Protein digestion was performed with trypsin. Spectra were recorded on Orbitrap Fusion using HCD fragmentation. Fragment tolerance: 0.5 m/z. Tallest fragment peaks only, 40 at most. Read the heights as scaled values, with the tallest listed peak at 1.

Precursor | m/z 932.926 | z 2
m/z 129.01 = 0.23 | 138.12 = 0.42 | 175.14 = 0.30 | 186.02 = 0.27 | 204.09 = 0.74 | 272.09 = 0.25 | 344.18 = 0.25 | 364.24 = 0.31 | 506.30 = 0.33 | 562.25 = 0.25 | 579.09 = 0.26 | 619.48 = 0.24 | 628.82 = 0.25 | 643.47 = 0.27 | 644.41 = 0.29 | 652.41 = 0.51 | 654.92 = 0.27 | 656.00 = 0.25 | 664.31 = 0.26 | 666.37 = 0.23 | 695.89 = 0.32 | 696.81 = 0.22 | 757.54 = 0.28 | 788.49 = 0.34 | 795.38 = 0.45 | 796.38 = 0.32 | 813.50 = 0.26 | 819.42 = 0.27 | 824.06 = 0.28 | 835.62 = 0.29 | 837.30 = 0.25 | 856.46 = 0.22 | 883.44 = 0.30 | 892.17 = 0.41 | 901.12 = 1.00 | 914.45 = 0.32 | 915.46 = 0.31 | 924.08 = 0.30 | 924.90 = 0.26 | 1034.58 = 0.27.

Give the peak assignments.
175.14 y1 +R | 506.30 y4 +ALM[+15.9949] | 643.47 y5 +H | 757.54 y6 +N | 1034.58 y8 +NY | 652.41 y11^2 +PTA | 695.89 y12^2 +S | 788.49 y14^2 +GQ | 824.06 y15^2 +A | 562.25 b6 | 272.09 b3-H2O | 813.50 b9-H2O | 924.08 parent-H2O^2

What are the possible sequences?
MSAGQSPTANYNHALM[+15.9949]R (confidence 99%)

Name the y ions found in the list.
y1, y4, y5, y6, y8, y11, y12, y14 and y15.